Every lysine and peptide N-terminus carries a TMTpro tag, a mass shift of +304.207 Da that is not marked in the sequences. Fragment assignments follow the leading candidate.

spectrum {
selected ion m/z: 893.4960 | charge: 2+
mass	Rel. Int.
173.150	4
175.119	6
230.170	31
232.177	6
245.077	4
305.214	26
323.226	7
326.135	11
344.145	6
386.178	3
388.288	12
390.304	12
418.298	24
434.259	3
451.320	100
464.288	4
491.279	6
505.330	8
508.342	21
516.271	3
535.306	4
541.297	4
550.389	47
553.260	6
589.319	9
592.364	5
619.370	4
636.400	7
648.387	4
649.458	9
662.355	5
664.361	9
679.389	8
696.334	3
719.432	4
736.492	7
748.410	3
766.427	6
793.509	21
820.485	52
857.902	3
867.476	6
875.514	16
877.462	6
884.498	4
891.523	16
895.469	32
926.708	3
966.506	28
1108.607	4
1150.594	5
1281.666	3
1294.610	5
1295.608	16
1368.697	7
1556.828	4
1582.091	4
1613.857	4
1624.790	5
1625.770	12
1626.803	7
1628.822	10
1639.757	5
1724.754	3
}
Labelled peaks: 451.320 (y1 +K) | 508.342 (y2 +G) | 636.400 (y3 +Q) | 820.485 (y5 +PS) | 891.523 (y6 +A) | 1281.666 (y10) | 1368.697 (y11 +S) | 418.298 (b1 +L) | 505.330 (b2 +S) | 592.364 (b3 +S) | 679.389 (b4 +S) | 766.427 (b5 +S) | 895.469 (b6 +E) | 966.506 (b7 +A) | 1150.594 (b9 +PS) | 619.370 (y3-NH3) | 748.410 (b5-H2O) | 877.462 (b6-H2O) | 390.304 (a1) | 867.476 (a6) | 884.498 (precursor-H2O^2) | 305.214 (cleaved tag)
Putative IDs:
1) LSSSSEAPSQGK [very strong]
Modified residues: only the fixed ones
Calculated mass: 1784.9765 Da
Precursor error: +0.5 ppm
Intensity explained: 53%
Cleavages seen: 10 of 11
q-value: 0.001
Precursor neutral mass: 1784.977 Da
Cleavage: one end was not made by the enzyme
Order not shown by the fragments: P8-S9

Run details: Material from Mus musculus was analysed. Sample details: strain: C57BL/6J; genotype: wild type; mixed in run: ages 6, 15, 24 and 30 months. Protein digestion was performed with trypsin. Measured on Orbitrap Fusion Lumos.